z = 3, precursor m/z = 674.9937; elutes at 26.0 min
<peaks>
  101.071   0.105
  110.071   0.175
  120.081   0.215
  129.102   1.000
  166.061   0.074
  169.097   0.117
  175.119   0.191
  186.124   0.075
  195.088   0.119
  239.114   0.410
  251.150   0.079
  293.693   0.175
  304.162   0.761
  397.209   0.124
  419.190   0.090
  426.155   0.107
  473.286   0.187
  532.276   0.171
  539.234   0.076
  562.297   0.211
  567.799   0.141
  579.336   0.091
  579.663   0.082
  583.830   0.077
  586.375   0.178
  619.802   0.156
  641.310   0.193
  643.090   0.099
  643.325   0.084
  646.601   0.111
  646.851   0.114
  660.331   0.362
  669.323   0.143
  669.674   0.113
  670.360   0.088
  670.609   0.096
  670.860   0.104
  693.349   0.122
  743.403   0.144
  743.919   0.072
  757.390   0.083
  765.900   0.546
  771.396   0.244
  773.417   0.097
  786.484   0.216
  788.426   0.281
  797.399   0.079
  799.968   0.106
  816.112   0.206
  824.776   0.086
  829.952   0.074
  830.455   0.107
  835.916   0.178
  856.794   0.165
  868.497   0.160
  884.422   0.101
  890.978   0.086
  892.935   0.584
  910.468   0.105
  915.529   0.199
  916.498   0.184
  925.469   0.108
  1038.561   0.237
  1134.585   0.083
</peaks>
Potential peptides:
#1 THNEGVFDAYTSDIRAAR: near certain
Mods: none; Monoisotopic mass: 2021.9555 Da; Precursor error: +1.9 ppm; Bond coverage: 11 of 17; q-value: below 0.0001; Protein match: Formate acetyltransferase (Amuc_1543, B2ULH7); Residues whose order the peaks leave open: G5-V6, A9-T11, S12-D13, R15-A17
Identified fragments:
<peaks>
  101.071   0.105 = unassigned
  110.071   0.175 = immonium H
  120.081   0.215 = immonium F
  129.102   1.000 = unassigned
  166.061   0.074 = unassigned
  169.097   0.117 = unassigned
  175.119   0.191 = y1
  186.124   0.075 = unassigned
  195.088   0.119 = unassigned
  239.114   0.410 = b2
  251.150   0.079 = unassigned
  293.693   0.175 = y5^2
  304.162   0.761 = unassigned
  397.209   0.124 = unassigned
  419.190   0.090 = unassigned
  426.155   0.107 = unassigned
  473.286   0.187 = y4
  532.276   0.171 = unassigned
  539.234   0.076 = unassigned
  562.297   0.211 = y10^2
  567.799   0.141 = unassigned
  579.336   0.091 = unassigned
  579.663   0.082 = unassigned
  583.830   0.077 = unassigned
  586.375   0.178 = y5
  619.802   0.156 = y11^2
  641.310   0.193 = y17^3
  643.090   0.099 = unassigned
  643.325   0.084 = unassigned
  646.601   0.111 = unassigned
  646.851   0.114 = unassigned
  660.331   0.362 = unassigned
  669.323   0.143 = precursor-17^3
  669.674   0.113 = unassigned
  670.360   0.088 = unassigned
  670.609   0.096 = unassigned
  670.860   0.104 = unassigned
  693.349   0.122 = y12^2
  743.403   0.144 = unassigned
  743.919   0.072 = unassigned
  757.390   0.083 = unassigned
  765.900   0.546 = unassigned
  771.396   0.244 = y14^2
  773.417   0.097 = unassigned
  786.484   0.216 = unassigned
  788.426   0.281 = y7
  797.399   0.079 = unassigned
  799.968   0.106 = unassigned
  816.112   0.206 = unassigned
  824.776   0.086 = unassigned
  829.952   0.074 = unassigned
  830.455   0.107 = unassigned
  835.916   0.178 = y15^2
  856.794   0.165 = unassigned
  868.497   0.160 = unassigned
  884.422   0.101 = y16-17^2
  890.978   0.086 = unassigned
  892.935   0.584 = y16^2
  910.468   0.105 = unassigned
  915.529   0.199 = unassigned
  916.498   0.184 = unassigned
  925.469   0.108 = unassigned
  1038.561   0.237 = unassigned
  1134.585   0.083 = unassigned
</peaks>
Probably co-isolated: KPAKDQEQLKPALDAFQKQIDER (4+, m/z 674.87): 304.162 = y2, 419.190 = y3, 532.276 = y4, 660.331 = y5, 925.469 = b8, 1038.561 = b9, 1134.585 = y9

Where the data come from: Sample from Akkermansia muciniphila ATCC BAA-835. Conditions of this sample: strain: MucT (ATCC BAA-835); material: cells; medium: basal medium; treatment: vehicle control; time: 21 h. Proteolysis: trypsin. The instrument in this experiment was Orbitrap Exploris 480; ions were fragmented by HCD.